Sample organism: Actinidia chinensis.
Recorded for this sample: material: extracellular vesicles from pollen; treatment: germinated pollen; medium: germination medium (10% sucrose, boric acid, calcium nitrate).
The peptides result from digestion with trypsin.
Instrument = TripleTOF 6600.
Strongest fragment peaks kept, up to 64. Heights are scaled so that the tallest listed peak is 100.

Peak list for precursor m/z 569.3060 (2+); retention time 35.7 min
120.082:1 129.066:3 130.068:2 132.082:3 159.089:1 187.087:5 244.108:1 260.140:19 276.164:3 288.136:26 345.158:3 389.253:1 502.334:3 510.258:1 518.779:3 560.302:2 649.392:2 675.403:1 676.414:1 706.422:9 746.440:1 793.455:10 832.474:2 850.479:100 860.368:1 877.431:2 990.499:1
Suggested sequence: TWGSGFLITR
Confidence: firm
Could also be: nothing close
Mods: none; Formula: C53H80N14O14; Theoretical neutral mass: 1136.5978 Da; Error: -0.3 ppm; Share of listed intensity explained: 90%; Cleavages seen: 8 of 9; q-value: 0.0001; Observed mass: 1136.597 Da; Residues the ladder does not order: T9-R10
Peaks accounted for:
| m/z | ion |
|---|---|
| 276.16 | y2 |
| 389.25 | y3 |
| 502.33 | y4 |
| 649.39 | y5 |
| 706.42 | y6 |
| 793.46 | y7 |
| 850.48 | y8 |
| 518.78 | y9++ |
| 288.14 | b2 |
| 345.16 | b3 |
| 832.47 | y8-H2O |
| 260.14 | a2 |
| 560.30 | p-H2O++ |
| 244.11 | internal WG |
| 120.08 | imm F |
| 159.09 | imm W |